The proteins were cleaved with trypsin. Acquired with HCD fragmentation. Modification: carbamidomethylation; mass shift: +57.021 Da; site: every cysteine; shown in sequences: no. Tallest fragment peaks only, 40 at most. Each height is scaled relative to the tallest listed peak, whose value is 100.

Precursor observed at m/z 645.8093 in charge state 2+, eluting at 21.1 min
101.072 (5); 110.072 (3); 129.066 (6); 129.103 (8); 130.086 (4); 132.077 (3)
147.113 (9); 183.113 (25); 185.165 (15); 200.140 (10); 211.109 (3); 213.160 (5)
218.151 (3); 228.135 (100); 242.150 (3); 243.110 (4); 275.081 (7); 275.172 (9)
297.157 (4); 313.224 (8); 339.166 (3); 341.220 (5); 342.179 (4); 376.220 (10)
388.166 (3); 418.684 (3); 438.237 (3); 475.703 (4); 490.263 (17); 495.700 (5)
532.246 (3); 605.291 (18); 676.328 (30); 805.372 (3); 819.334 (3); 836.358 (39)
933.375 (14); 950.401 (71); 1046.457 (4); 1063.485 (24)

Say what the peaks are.
m/z 101.072: a2
m/z 129.066: b2
m/z 129.103: y1-18
m/z 130.086: y1-17
m/z 147.113: y1
m/z 185.165: int VI-28
m/z 200.140: a3
m/z 213.160: int VI
m/z 218.151: y2
m/z 228.135: b3
m/z 275.081: int NC
m/z 275.172: y3
m/z 313.224: a4
m/z 341.220: b4
m/z 376.220: y4
m/z 388.166: int INC
m/z 418.684: y8^2+
m/z 438.237: b5-17
m/z 475.703: y9^2+
m/z 490.263: y5
m/z 532.246: y10^2+
m/z 605.291: y6
m/z 676.328: y7
m/z 819.334: y8-17
m/z 836.358: y8
m/z 933.375: y9-17
m/z 950.401: y9
m/z 1046.457: y10-17
m/z 1063.485: y10

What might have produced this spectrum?
GAVINCADNTGAK
Confidence: secure

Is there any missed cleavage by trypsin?
No missed cleavages.

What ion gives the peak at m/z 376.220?
m/z 376.220 is y4: the last 4 residues (TGAK), charge 1+.

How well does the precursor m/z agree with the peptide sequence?
The calculated m/z comes out at 645.8090, for an error of +0.5 ppm.

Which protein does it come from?
Large ribosomal subunit protein uL14 (RPL23, P62829), residues 23 to 35.